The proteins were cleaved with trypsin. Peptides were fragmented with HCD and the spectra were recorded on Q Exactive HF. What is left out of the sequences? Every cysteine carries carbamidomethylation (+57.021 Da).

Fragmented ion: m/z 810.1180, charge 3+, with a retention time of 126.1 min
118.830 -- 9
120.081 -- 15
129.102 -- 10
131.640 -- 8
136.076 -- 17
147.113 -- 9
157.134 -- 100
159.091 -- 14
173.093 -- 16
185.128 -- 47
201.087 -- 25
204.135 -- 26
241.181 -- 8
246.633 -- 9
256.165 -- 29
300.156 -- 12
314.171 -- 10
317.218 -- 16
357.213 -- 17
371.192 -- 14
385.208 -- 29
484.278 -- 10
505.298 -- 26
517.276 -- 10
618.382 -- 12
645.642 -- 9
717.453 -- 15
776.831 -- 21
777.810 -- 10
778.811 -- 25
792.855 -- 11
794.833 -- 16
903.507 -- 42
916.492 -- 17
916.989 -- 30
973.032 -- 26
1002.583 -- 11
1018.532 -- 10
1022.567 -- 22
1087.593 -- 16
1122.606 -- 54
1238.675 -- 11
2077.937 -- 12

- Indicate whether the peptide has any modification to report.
  No, nothing to report.

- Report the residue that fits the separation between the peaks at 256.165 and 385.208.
  The observed gap, 129.043, agrees with the residue mass of glutamate (E), 129.043.

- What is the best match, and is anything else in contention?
  ALAEVINERIESTVGEVLSTIGK
Probability correct: 99%

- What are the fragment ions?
  147.113 (y1), 204.135 (y2), 317.218 (y3), 505.298 (y5), 618.382 (y6), 717.453 (y7), 903.507 (y9), 1002.583 (y10), 916.492 (y17 2+), 973.032 (y18 2+), 1022.567 (y19 2+), 1122.606 (y21 2+), 185.128 (b2), 256.165 (b3), 385.208 (b4), 484.278 (b5), 1238.675 (b11), 129.102 (y1-H2O), 157.134 (a2), 357.213 (a4), 173.093 (int(AE-CO)), 201.087 (int(AE)), 300.156 (int(AEV)), 314.171 (int(LAE)), 916.989 (y17 2+ iso1)

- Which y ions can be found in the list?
  y1, y2, y3, y5, y6, y7, y9, y10, y17, y18, y19 and y21.